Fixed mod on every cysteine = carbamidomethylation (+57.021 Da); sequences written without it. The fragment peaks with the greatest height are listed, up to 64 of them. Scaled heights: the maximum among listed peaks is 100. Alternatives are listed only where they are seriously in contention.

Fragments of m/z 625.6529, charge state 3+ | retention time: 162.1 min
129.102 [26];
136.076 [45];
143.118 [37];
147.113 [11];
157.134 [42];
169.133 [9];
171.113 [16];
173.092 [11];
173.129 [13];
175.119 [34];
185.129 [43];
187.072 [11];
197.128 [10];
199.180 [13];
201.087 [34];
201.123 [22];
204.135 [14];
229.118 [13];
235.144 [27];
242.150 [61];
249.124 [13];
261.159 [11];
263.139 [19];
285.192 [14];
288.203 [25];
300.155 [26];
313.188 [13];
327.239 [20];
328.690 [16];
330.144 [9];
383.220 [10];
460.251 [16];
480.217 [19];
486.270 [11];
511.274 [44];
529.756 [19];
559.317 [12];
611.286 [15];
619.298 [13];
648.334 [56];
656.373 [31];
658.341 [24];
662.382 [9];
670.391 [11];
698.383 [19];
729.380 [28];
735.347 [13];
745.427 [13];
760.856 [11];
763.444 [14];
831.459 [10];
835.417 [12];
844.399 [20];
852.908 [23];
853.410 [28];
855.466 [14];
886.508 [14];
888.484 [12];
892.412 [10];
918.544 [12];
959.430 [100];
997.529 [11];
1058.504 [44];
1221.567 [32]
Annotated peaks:
175.119  y1 +R
383.220  y3 +AH
511.274  y5 +GA
658.341  y6 +F
729.380  y7 +A
844.399  y8 +D
959.430  y9 +N[Deamidated]
480.217  y9^2+
1058.504  y10 +V
529.756  y10^2+
1221.567  y11 +Y
611.286  y11^2+
760.856  y14^2+ +AEV
185.129  b2 +LA
242.150  b3 +G
157.134  a2
143.118  internal GL-CO
171.113  internal GL
173.092  internal AE-CO
187.072  internal DA
201.087  internal AE
201.123  internal EV-CO
229.118  internal EV
235.144  internal VY-CO
263.139  internal VY
300.155  internal AEV
313.188  internal AGLA
136.076  imm Y
Proposed peptide: LAGLAEVYVN[Deamidated]DAFGAAHR
Probability: 99%
Modified residues: deamidation on N10 | Chemical formula: C84H127N23O26 | Explained intensity: 59% | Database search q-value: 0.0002 | Observed mass: 1873.937 Da | Order taken from the database: L1-A2, A5-V7, G14-A15, A16-H17

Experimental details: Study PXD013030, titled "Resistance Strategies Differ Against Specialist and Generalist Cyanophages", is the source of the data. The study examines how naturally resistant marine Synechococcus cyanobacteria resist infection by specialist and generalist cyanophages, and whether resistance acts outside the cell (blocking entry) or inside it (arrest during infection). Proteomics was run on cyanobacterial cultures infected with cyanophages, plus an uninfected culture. Experimental condition: organism: Synechococcus; treatment: cyanophage infection. Peptides were generated by digestion with trypsin. Fragment spectra were generated by HCD and measured on Q Exactive.